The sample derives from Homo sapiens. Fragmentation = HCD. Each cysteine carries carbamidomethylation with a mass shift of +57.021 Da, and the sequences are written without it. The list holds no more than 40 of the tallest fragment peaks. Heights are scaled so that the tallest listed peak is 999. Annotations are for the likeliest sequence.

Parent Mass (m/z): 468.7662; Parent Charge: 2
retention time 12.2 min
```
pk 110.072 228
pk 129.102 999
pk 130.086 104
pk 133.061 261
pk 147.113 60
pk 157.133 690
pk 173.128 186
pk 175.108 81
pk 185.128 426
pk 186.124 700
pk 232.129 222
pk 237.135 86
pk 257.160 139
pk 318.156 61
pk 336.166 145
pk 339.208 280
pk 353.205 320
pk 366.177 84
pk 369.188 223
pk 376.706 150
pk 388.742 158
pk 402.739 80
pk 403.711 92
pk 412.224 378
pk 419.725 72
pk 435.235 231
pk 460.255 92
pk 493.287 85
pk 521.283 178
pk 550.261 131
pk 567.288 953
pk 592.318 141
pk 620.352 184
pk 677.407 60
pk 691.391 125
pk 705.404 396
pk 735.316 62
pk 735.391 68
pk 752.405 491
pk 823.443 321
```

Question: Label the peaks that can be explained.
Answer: 110.07 [H immonium], 133.06 [y(1)], 157.13 [a(2)], 185.13 [b(2)], 186.12 [internal GK], 232.13 [y(2)], 237.14 [internal HV], 257.16 [internal AGK], 318.16 [internal PTH-H2O], 336.17 [internal PTH], 353.21 [b(7)++], 369.19 [y(3)], 376.71 [y(7)++], 402.74 [b(8)++], 403.71 [y(8)-NH3++], 412.22 [y(8)++], 435.24 [internal PTHV], 460.26 [p-NH3++], 550.26 [y(5)-NH3], 567.29 [y(5)], 677.41 [a(7)], 705.40 [b(7)], 752.41 [y(7)], 823.44 [y(8)]

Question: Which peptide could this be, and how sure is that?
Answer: LAGKPTHVN
Probability: 0.99